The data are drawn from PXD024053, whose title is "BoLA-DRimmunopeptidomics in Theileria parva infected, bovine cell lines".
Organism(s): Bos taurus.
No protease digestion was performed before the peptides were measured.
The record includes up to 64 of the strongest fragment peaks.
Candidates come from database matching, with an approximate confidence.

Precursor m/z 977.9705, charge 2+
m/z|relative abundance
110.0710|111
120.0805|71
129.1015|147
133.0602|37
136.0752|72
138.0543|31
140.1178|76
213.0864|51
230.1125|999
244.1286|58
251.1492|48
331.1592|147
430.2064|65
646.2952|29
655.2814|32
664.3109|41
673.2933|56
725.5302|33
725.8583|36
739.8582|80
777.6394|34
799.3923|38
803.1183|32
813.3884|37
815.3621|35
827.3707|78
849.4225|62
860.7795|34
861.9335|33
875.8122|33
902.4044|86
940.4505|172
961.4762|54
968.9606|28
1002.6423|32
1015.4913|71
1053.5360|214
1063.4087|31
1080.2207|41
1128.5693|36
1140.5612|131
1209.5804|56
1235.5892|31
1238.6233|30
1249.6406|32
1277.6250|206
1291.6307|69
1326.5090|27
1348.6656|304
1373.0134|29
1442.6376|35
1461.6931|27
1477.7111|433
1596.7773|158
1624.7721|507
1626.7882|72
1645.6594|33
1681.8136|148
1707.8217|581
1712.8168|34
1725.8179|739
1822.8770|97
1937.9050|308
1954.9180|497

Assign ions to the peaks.
230.1125: y2 | 1725.8179: b14 | 1707.8217: b14-H2O | 1624.7721: b13 | 1954.9180: prec | 1477.7111: b12 | 1348.6656: b11 | 1053.5360: b8 | 1277.6250: b10 | 940.4505: b7 | 1596.7773: a13 | 331.1592: y3 | 1140.5612: b9 | 110.0710: immonium H | 1822.8770: b15 | 902.4044: y8 | 827.3707: b6 | 136.0752: immonium Y | 1015.4913: y9 | 120.0805: immonium F | 1291.6307: y11 | 430.2064: b3 | 244.1286: b2 | 213.0864: y2-NH3 | 664.3109: b5 | 133.0602: y1 | 1128.5693: y10 | 815.3621: y7 | 646.2952: b5-H2O | 968.9606: prec-H2O++

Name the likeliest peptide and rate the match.
KDWSFYLLSHAEFTPN (prob. 99%)

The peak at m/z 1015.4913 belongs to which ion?
mz=1015.4913; ion=y9; description=the last 9 residues (LSHAEFTPN), charge 1+